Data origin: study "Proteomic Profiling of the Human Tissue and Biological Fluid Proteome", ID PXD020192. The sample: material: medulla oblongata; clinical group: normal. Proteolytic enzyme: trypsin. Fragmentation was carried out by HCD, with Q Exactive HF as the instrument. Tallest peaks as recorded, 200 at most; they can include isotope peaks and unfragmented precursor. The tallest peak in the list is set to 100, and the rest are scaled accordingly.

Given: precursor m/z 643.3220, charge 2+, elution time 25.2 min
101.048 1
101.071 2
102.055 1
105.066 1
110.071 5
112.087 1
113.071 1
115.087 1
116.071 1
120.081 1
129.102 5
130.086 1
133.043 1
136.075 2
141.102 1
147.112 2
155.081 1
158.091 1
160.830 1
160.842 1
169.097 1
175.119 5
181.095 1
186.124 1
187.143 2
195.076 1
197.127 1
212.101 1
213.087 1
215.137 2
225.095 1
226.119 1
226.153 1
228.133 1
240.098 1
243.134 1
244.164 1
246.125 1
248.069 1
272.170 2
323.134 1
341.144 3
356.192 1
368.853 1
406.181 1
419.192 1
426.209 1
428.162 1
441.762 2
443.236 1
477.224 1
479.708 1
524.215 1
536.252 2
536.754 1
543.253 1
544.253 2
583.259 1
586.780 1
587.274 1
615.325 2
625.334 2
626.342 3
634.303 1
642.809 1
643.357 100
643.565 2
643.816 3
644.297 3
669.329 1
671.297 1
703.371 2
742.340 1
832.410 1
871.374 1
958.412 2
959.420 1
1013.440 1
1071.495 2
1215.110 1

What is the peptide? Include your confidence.
LTLSEAH[Carbamidomethyl]AAC[Carbamidomethyl]R (confidence 90%)

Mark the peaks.
y1	175.119
y3	406.181
y4	477.224
y5	671.297
y6	742.340
y7	871.374
y8	958.412
y8++	479.708
y9	1071.495
y9++	536.252
y10++	586.780
b2	215.137
b6	615.325
y1-NH3	158.091
b2-H2O	197.127
a2	187.143
precursor-H2O++	634.303
imm. E	102.055
imm. H	110.071
imm. R-NH3	112.087
imm. C(cam)	133.043
y9++ M+1	536.754
y8 M+1	959.420

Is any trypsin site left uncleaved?
None present.

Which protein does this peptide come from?
Hyaluronan and proteoglycan link protein 2 (HAPLN2, Q9GZV7), residues 256 to 266.

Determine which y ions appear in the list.
y1, y3, y4, y5, y6, y7, y8, y9 and y10.

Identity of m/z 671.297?
It is y5 at m/z 671.297: the last 5 residues (HAACR), charge 1+.